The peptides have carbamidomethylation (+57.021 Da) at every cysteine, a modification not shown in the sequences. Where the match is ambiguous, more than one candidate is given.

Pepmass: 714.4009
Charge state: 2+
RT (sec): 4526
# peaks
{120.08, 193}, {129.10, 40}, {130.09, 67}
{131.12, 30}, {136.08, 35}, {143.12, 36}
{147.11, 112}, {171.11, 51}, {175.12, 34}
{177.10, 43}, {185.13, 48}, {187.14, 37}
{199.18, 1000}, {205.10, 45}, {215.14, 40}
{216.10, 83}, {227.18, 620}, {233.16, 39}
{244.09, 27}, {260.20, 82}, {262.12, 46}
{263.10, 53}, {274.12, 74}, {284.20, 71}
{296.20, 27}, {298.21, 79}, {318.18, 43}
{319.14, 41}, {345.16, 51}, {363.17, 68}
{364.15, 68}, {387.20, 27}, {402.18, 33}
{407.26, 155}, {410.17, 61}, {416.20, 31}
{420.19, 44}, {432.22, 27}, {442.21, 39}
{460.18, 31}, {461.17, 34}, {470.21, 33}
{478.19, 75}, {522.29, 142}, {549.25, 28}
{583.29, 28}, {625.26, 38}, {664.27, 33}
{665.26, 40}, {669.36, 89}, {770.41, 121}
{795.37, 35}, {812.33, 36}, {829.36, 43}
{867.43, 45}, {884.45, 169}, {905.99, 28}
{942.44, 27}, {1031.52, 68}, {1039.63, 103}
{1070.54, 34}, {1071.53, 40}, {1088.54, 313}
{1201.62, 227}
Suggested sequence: LLLGFNTFDFIK
Probability: 99%
Monoisotopic mass: 1426.7860 Da
Precursor error: +0.8 ppm
Cleavages seen: 10 of 11
Source protein: U5 small nuclear ribonucleoprotein 200 kDa helicase (SNRNP200, O75643)
Measured neutral mass: 1426.787 Da
Residues whose order the peaks leave open: none
Ions assigned: 120.08 imm. F | 129.10 y1-18 | 130.09 y1-17 | 143.12 int. LG-28 | 147.11 y1 | 171.11 int. LG | 177.10 int. GF-28 | 199.18 a2 | 205.10 int. GF | 216.10 int. NT | 227.18 b2 | 260.20 y2 | 262.12 int. FN | 263.10 int. FD | 284.20 int. LLG | 318.18 int. LGF | 319.14 int. GFN | 345.16 int. FNT-18 | 363.17 int. FNT | 364.15 int. TFD | 407.26 y3 | 410.17 int. FDF | 420.19 int. GFNT | 432.22 int. LGFN | 478.19 int. NTFD | 522.29 y4 | 669.36 y5 | 770.41 y6 | 884.45 y7 | 1031.52 y8 | 1088.54 y9 | 1201.62 y10

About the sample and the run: Sample: Homo sapiens. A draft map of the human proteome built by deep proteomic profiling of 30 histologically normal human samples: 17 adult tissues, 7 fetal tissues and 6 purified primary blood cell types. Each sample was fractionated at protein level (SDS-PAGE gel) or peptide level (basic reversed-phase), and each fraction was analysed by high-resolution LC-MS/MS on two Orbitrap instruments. Sample details: clinical group: histologically normal; time: adult; material: monocytes; extract: basic reversed-phase peptide fractionation; method: basic reversed-phase fractionation, LTQ Orbitrap Elite; fraction: 07. Ions fragmented via HCD.